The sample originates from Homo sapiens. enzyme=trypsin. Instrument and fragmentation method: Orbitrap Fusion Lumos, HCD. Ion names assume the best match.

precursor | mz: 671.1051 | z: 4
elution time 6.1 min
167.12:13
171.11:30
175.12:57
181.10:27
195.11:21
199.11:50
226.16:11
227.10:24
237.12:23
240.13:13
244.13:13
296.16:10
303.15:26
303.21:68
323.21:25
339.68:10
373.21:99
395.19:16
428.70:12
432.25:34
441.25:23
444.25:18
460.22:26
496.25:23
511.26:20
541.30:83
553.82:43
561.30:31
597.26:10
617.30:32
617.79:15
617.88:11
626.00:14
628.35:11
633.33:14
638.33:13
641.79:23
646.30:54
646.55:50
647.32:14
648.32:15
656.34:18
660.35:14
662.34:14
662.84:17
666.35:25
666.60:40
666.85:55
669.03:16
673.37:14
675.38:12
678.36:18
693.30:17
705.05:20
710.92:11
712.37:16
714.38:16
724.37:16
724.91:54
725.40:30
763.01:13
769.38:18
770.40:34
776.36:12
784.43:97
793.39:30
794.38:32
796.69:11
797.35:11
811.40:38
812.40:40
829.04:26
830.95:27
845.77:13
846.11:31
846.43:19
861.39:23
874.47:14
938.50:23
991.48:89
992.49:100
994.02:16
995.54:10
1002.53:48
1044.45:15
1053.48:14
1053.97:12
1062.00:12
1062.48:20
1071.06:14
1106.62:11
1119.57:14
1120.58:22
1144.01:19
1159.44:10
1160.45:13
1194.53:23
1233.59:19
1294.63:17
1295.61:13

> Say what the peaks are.
373.21 is y3 | 784.43 is b7 | 541.30 is y5 | 666.85 is p-NH3++++ | 724.91 is b13++ | 1002.53 is b18++ | 553.82 is b10++ | 666.60 is p-H2O++++ | 770.40 is b21+++ | 617.30 is y11++ | 846.11 is b23+++ iso1 | 830.95 is b15++ | 460.22 is b4 | 323.21 is internal-KPP | 938.50 is b17++ | 441.25 is b8++ | 511.26 is y9++ | 1233.59 is y11 | 656.34 is b6 | 444.25 is y4 | 678.36 is y6 | 693.30 is internal-PDSQQH | 994.02 is b18-NH3++ | 714.38 is b19+++ | 395.19 is y7-NH3++ | 1071.06 is b19++ | 626.00 is b17+++ | 1119.57 is b20++ | 660.35 is y6-H2O | 633.33 is y17+++ | 874.47 is b16++ | 845.77 is b23+++ | 638.33 is b6-H2O | 675.38 is b12++ | 1106.62 is b10 | 339.68 is y6++

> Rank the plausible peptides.
ESSRPVKPPKKDVPDSQQHPAPEK
Estimated confidence: 99%
Close rivals: nothing close

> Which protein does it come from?
Bromodomain-containing protein 4 (BRD4, O60885), residues 323 to 346.

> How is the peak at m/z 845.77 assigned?
Ion: b23+++. m/z: 845.77. Corresponds to the first 23 residues (ESSRPVKPPKKDVPDSQQHPAPE), charge 3+.

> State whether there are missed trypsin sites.
The peptide has 2, after K10 and K11.